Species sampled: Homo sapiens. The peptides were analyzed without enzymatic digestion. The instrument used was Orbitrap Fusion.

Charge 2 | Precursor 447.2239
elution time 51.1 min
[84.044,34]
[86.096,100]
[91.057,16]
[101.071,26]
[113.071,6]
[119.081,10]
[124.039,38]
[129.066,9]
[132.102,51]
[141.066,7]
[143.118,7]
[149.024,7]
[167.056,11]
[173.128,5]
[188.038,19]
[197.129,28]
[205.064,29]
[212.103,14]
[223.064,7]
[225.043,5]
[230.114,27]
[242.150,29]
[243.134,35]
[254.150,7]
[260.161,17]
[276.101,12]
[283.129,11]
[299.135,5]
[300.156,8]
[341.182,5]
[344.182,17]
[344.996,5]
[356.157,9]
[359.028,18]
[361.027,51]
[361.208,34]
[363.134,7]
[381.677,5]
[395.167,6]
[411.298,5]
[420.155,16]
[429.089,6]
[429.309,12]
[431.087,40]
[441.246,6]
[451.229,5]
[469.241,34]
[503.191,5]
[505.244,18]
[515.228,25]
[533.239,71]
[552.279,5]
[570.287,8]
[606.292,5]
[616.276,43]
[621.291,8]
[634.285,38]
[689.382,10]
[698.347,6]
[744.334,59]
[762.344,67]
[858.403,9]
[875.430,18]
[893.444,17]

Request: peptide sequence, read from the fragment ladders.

Precursor at m/z 447.2239 and 2+, hence neutral mass 892.433 Da.

y-ion series, C-terminus onward, starting at 19.018 (water plus a proton):
y1 132.102: +113.084 = L/I
y2 260.161: +128.059 = Q
y3 361.208: +101.047 = T
y 689.382: +328.174 = a gap, left open
From the final y ion to the full peptide (MH+): 204.06 = a gap that may be C + T, or G + M(+15.99) (this step gives no order)

The b ions, taken from the N-terminus, build up from a proton (1.007):
b2 205.064: +204.057 = a gap that may be C + T, or G + M(+15.99) (this step gives no order)
b3 276.101: +71.037 = A
b4 363.134: +87.033 = S
b5 420.155: +57.021 = G
b6 533.239: +113.084 = L/I
b7 634.285: +101.046 = T
b8 762.344: +128.059 = Q
Step from the last b ion to MH+ less water: 113.09 = L/I

From these steps alone: (204.057 Da)ASGLTQL. Any L could be I.

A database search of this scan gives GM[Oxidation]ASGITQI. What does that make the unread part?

- GM[Oxidation]: calculated 204.057, observed 204.057
Whole peptide: calculated 892.432 Da, measured 892.433.

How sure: very strong, 99%
Fragment assignments: 84.044 [immonium Q-NH3], 86.096 [immonium L/I], 101.071 [immonium Q], 132.102 [y1], 141.066 [b2-CH4SO], 205.064 [b2], 212.103 [b3-CH4SO], 230.114 [internal TQ], 242.150 [y2-H2O], 243.134 [y2-NH3], 260.161 [y2], 276.101 [b3], 299.135 [b4-CH4SO], 344.182 [y3-NH3], 356.157 [b5-CH4SO], 361.208 [y3], 363.134 [b4], 420.155 [b5], 469.241 [b6-CH4SO], 505.244 [a6], 515.228 [b6-H2O], 533.239 [b6], 570.287 [b7-CH4SO], 606.292 [a7], 616.276 [b7-H2O], 634.285 [b7], 689.382 [y7], 698.347 [b8-CH4SO], 744.334 [b8-H2O], 762.344 [b8], 893.444 [p]